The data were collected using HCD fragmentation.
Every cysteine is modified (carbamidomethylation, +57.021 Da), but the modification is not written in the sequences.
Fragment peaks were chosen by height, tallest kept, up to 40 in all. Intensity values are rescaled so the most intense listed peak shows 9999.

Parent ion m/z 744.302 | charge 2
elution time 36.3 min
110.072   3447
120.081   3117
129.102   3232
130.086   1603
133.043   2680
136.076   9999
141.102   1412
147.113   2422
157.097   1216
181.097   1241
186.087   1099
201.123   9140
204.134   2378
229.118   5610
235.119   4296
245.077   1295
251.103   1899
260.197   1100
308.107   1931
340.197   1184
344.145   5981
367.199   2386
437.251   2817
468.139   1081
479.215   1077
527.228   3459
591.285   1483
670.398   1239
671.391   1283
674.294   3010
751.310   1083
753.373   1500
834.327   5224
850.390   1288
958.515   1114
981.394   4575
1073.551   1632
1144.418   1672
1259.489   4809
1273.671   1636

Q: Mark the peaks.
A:
y1+	147.113
y2+	204.134
y3+	367.199
y4+	527.228
y5+	674.294
y6+	834.327
y7+	981.394
y9+	1259.489
b2+	229.118
b3+	344.145
y1-H2O+	129.102
y1-NH3+	130.086
a2+	201.123
internal-ED	245.077
internal-FC	308.107
internal-CFC	468.139
F immonium	120.081
C(cam) immonium	133.043
Y immonium	136.076

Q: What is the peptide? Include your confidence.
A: VEDYFCFCYGK (99%)

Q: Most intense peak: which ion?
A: At m/z 136.076: Y immonium, corresponding to the immonium ion of tyrosine.

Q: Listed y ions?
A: y1, y2, y3, y4, y5, y6, y7 and y9.

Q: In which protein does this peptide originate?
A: General transcription factor II-I repeat domain-containing protein 2A (GTF2IRD2, Q86UP8), residues 111 to 121; it is shared, with other genes numbering 2.